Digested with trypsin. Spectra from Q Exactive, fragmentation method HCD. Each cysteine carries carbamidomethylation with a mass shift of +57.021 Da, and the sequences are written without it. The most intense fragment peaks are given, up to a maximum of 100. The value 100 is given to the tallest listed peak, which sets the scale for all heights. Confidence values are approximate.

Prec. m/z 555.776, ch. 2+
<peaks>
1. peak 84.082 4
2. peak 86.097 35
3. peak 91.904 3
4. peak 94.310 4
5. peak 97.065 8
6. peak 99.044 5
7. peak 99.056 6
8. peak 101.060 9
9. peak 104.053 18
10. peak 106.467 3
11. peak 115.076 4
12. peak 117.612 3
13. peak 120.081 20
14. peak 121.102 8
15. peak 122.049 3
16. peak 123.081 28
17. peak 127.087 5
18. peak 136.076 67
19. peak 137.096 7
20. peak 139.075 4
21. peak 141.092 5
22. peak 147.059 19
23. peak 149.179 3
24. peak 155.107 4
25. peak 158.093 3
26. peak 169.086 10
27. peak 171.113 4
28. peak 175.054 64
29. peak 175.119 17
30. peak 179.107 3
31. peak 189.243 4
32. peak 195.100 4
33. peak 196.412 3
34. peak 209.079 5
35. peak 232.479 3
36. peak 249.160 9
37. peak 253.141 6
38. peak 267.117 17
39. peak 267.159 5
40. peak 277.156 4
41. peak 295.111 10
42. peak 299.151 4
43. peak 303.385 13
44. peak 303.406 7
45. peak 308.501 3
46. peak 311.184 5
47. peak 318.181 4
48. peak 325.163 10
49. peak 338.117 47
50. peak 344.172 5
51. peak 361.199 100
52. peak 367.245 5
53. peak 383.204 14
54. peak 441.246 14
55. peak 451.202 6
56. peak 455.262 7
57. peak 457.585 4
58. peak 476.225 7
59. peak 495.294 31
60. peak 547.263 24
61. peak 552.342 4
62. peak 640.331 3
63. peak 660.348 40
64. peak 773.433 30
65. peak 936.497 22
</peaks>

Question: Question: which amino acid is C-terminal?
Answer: Arginine, symbol R.

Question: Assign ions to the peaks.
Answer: y2 (361.199), immonium Y (136.076), b1 (175.054), b2 (338.117), y5 (660.348), immonium L/I (86.097), y6 (773.433), y4 (547.263), y7 (936.497), a1 (147.059), immonium M (104.053), y1 (175.119), int. YL-CO (249.160), y3 (476.225), b3 (451.202), y2-NH3 (344.172), int. YL (277.156), y1-NH3 (158.093)

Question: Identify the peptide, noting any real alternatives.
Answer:
1. [Carbamyl]-MYLIADWR | strong

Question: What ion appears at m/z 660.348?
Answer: m/z 660.348 represents y5, namely the last 5 residues (IADWR), charge 1+.

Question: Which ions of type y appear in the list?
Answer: y1, y2, y3, y4, y5, y6 and y7.

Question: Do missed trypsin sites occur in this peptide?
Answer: No missed sites.

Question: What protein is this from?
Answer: Aspartate--tRNA(Asp/Asn) ligase (aspS, Q6LWU0), residues 1 to 8.